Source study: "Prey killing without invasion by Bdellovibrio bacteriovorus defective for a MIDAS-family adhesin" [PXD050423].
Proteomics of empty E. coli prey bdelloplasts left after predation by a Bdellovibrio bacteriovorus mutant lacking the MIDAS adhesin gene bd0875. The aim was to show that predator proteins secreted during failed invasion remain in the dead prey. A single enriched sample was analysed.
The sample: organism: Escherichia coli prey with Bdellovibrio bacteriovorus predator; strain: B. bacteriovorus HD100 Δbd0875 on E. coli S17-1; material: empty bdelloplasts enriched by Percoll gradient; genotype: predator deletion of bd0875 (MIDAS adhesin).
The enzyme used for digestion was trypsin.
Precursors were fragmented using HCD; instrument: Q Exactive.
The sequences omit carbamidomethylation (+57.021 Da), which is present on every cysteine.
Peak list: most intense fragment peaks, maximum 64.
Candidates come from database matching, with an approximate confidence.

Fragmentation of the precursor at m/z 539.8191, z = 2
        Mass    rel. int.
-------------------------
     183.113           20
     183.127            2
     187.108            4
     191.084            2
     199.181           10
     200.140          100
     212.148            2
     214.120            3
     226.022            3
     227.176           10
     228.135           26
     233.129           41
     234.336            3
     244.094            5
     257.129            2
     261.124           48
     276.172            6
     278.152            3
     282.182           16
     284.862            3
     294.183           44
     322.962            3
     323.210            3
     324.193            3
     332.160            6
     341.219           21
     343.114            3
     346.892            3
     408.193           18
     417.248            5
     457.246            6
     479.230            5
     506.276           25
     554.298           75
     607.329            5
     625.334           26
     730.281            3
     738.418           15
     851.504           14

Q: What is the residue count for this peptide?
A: Length: 9 residues.

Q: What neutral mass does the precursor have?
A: From (m/z − 1.00728) × 2 we get 1077.624 Da.

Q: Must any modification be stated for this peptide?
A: No.

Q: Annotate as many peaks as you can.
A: 294.183 -> y2 +FK | 457.246 -> y3 +Y | 554.298 -> y4 +P | 625.334 -> y5 +A | 738.418 -> y6 +L | 851.504 -> y7 +L | 228.135 -> b2 +NL | 341.219 -> b3 +L | 276.172 -> y2-H2O | 323.210 -> b3-H2O | 324.193 -> b3-NH3 | 200.140 -> a2 | 199.181 -> int. LL-CO | 227.176 -> int. LL | 233.129 -> int. PY-CO | 261.124 -> int. PY | 282.182 -> int. LAP | 332.160 -> int. APY | 408.193 -> int. PYF | 479.230 -> int. APYF

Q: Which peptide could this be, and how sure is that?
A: NLLLAPYFK (secure)

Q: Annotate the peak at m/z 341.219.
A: Ion: b3. m/z: 341.219. Corresponds to the first 3 residues (NLL), charge 1+.

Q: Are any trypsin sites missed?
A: Missed sites: 0.